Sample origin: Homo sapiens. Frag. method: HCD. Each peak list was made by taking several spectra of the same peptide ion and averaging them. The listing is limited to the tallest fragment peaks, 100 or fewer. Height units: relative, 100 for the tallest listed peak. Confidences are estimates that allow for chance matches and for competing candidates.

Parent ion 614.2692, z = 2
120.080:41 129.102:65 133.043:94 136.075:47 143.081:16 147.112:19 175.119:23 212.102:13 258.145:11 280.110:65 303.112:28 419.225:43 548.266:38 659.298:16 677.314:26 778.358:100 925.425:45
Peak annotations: 147.112 = y1 +K, 419.225 = y4 +GSQ, 548.266 = y5 +E, 677.314 = y6 +E, 778.358 = y7 +T, 925.425 = y8 +F, 143.081 = b2 +AA, 303.112 = b3 +C(cam), 129.102 = y1-H2O, 258.145 = y2-NH3, 659.298 = y6-H2O, 120.080 = immonium F, 133.043 = immonium C(cam)
Peptide matches:
1. AAC(cam)FTEEGSQK, probability 99%
Modifications: carbamidomethylation on C3
Calculated monoisotopic mass: 1226.5238 Da
Intensity explained: 79%
Backbone bonds with an ion: 7 of 10
Taxon: Homo sapiens
Order not fixed by the main ion series: G8-Q10